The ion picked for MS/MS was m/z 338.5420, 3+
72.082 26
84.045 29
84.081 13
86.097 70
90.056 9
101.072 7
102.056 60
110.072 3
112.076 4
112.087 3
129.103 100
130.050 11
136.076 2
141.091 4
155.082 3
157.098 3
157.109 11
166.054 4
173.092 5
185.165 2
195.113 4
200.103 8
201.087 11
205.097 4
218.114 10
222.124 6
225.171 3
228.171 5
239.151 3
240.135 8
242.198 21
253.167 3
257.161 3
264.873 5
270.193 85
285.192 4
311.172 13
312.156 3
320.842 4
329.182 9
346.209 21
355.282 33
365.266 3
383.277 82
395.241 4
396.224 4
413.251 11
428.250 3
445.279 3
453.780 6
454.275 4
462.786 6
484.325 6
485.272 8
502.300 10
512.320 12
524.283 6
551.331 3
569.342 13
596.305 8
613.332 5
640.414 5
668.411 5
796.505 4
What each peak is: y1 +A = 90.056, y2 +Q = 218.114, y3 +K = 346.209, y4 +V = 445.279, y5 +G = 502.300, b2 +RL = 270.193, b3 +L = 383.277, b4 +E = 512.320, b5 +G = 569.342, b6 +V = 668.411, b7 +K = 796.505, b8++ +Q = 462.786, y2-H2O = 200.103, y2-NH3 = 201.087, y3-NH3 = 329.182, y4-NH3 = 428.250, y5-NH3 = 485.272, y6-H2O = 613.332, b2-NH3 = 253.167, b3-H2O = 365.266, b5-H2O = 551.331, b8-H2O++ = 453.780, b8-NH3++ = 454.275, a2 = 242.198, a3 = 355.282, a4 = 484.325, a6 = 640.414, GV-CO internal = 129.103, GV internal = 157.098, VK internal = 228.171, KQ internal = 257.161, GVK internal = 285.192, GVKQ internal = 413.251, imm V = 72.082, imm E-H2O = 84.045, imm K-NH3 = 84.081, imm L/I = 86.097, imm Q = 101.072, imm E = 102.056, imm R-NH3 = 112.087
Possible identities:
1. RLLEGVKQA - near certain, 99%
Mods: none; Elemental formula: C44H80N14O13; Calculated mass: 1012.6029 Da; Mass error: +1.2 ppm; Protein: Large ribosomal subunit protein mL37 (MRPL37, Q9BZE1); Position in protein: 112-120; Taxon: Homo sapiens; Order taken from the database: R1-L2

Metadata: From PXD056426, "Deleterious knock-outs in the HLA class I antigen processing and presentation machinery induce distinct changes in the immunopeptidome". Organism(s): Homo sapiens. The sample: strain: HAP1; material: cultured cells; extract: HLA class I immunopeptides (W6/32 immunoprecipitation). The peptides were not produced by a protease digestion step. Fragmentation by HCD; spectra measured on Q Exactive HF.